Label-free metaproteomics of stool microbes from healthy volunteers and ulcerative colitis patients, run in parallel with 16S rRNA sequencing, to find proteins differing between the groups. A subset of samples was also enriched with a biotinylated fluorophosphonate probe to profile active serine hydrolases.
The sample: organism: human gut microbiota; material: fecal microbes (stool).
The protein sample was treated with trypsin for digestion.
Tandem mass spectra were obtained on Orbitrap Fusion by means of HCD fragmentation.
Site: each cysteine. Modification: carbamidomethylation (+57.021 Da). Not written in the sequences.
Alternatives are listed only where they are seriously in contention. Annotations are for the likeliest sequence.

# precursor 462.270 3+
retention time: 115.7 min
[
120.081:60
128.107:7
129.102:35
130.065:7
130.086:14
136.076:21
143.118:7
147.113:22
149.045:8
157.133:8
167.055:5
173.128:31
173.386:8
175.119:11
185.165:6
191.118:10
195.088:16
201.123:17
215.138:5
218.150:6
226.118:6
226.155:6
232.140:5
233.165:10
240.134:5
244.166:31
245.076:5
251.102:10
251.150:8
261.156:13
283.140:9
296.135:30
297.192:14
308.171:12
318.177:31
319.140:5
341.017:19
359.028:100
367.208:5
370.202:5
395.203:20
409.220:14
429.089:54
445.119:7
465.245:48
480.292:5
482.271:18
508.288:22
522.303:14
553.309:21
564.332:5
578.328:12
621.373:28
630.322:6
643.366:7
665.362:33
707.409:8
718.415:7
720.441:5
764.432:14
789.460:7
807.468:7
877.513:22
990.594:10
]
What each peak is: y(1) +K (147.113) | y(2) +N (261.156) | y(3) +G (318.177) | y(4) +F (465.245) | y(5) +L (578.328) | y(6) +S (665.362) | y(7) +V (764.432) | y(8) +L (877.513) | y(9) +I (990.594) | y(10) 2+ +H (564.332) | y(12) 2+ +TG (643.366) | b(2) +VT (201.123) | b(4) +GH (395.203) | b(5) +I (508.288) | b(6) +L (621.373) | b(7) +V (720.441) | b(8) +S (807.468) | y(1)-H2O (129.102) | y(1)-NH3 (130.086) | b(3)-H2O (240.134) | b(8)-H2O (789.460) | a(2) (173.128) | a(4) (367.208) | a(5) (480.292) | int. GH (195.088) | int. HI (251.150) | int. TGH (296.135) | int. GHI (308.171) | int. FGN (319.140) | int. TGHI (409.220) | imm F (120.081)
Peptide matches:
* VTGHILVSLFGNK	99%
Chemical formula: C64H105N17O17 | Matched intensity: 55% | Backbone bonds with an ion: 12 of 12 | Measured neutral mass: 1383.788 Da | Order taken from the database: none